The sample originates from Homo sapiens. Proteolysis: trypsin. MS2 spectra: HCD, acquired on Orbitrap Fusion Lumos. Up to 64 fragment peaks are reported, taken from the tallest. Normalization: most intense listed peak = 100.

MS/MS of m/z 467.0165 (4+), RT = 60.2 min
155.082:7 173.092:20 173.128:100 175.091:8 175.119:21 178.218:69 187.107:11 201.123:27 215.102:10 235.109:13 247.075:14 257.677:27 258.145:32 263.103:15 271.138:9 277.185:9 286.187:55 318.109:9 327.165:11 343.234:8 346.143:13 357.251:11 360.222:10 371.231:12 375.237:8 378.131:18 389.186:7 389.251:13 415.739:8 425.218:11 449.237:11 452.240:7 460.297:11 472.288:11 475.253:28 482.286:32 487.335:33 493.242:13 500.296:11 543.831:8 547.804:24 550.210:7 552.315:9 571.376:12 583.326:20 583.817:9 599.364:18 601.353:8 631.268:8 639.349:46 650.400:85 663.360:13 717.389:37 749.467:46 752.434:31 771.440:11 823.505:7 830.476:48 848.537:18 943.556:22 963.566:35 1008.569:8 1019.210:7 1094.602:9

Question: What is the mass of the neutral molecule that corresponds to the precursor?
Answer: 1864.037 Da, the result of (m/z minus 1.00728) times 4.

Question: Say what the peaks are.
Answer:
175.119: y1 +R
487.335: y4 +ALK
650.400: y5 +Y
749.467: y6 +V
375.237: y6^2
848.537: y7 +V
963.566: y8 +D
482.286: y8^2
1094.602: y9 +M
547.804: y9^2
583.326: y10^2 +A
500.296: b3 +RK[+114.0429]T
599.364: b4 +V
771.440: b6 +TA
286.187: y2-NH3
318.109: int(AMD)
346.143: int(MDV)

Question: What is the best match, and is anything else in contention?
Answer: RK[+114.0429]TVTAMDVVYALKR (99%)

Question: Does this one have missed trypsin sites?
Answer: 2: after R1 and K14.

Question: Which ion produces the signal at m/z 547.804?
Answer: m/z 547.804 is labelled y9^2, which refers to the last 9 residues (MDVVYALKR), charge 2+.